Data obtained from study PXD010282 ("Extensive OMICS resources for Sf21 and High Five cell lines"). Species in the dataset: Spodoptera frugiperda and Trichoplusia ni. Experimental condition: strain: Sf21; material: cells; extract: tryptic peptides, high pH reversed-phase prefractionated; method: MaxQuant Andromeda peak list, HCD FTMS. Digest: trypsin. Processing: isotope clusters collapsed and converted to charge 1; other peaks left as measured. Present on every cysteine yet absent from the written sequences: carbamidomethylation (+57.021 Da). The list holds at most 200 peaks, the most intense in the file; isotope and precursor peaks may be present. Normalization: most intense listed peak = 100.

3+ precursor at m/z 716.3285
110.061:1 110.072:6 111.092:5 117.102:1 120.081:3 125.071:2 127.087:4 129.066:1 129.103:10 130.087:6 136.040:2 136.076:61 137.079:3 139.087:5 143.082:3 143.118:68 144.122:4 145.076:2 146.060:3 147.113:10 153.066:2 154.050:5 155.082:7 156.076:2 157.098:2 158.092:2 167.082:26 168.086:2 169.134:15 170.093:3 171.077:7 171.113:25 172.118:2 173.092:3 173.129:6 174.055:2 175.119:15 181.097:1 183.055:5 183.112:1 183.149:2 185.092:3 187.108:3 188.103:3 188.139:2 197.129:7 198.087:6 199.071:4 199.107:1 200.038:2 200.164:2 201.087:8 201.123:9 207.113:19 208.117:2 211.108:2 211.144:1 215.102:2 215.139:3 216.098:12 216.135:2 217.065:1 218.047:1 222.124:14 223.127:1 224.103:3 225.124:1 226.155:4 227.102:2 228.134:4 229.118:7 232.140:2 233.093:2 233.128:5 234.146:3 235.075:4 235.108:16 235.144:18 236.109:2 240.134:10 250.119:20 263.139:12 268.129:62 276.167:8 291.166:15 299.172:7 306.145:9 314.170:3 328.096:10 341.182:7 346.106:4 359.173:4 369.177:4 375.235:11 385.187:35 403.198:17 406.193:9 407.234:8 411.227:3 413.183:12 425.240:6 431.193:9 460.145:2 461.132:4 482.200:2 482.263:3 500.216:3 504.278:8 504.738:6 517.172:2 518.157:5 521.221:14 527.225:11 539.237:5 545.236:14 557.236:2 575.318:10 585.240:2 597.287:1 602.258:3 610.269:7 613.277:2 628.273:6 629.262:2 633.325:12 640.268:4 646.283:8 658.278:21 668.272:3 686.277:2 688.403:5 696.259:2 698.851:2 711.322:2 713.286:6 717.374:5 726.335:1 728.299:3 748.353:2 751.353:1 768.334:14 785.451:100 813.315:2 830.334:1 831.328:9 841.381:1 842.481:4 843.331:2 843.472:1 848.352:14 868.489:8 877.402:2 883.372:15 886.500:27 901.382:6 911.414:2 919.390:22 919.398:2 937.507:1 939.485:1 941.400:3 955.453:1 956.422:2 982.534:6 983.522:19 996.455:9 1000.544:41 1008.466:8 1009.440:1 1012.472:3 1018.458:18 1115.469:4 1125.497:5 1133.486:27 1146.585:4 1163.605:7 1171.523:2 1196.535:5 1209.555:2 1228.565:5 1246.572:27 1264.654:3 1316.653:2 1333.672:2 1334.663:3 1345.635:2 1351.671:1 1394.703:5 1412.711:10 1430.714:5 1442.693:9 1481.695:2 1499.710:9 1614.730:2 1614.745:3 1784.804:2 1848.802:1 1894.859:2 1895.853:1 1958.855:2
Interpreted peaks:
immonium H: 110.072
y1-H2O: 129.103
y1-NH3: 130.087
a2: 143.118
a2 iso1: 144.122
y1: 147.113
b2: 171.113
b2 iso1: 172.118
y2-H2O: 216.135
y2: 234.146
y3: 291.166
b3: 299.172
b4-NH3: 369.177
y4: 406.193
int(PVLD): 425.240
y5: 521.221
y6-H2O: 640.268
y6: 658.278
y7-NH3: 831.328
y7: 848.352
y8-H2O: 901.382
y8: 919.390
y9: 1018.458
y10-H2O: 1115.469
y10: 1133.486
y11: 1246.572
y12: 1345.635
y13: 1442.693
y14-H2O: 1481.695
y14: 1499.710
y15: 1614.745
y17-CH4SO: 1784.804
y17: 1848.802
y18-H2O: 1958.855
Best candidate: AVQSM[+15.9949]DGPVLDVAW[+3.9949]HDDGSK (0.90)
Formula: C90H139N25O34S
Share of listed intensity explained: 25%
Bonds covered: 17 of 19
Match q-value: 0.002
Observed mass: 2145.964 Da
Order not shown by the fragments: A1-V2, S4-M5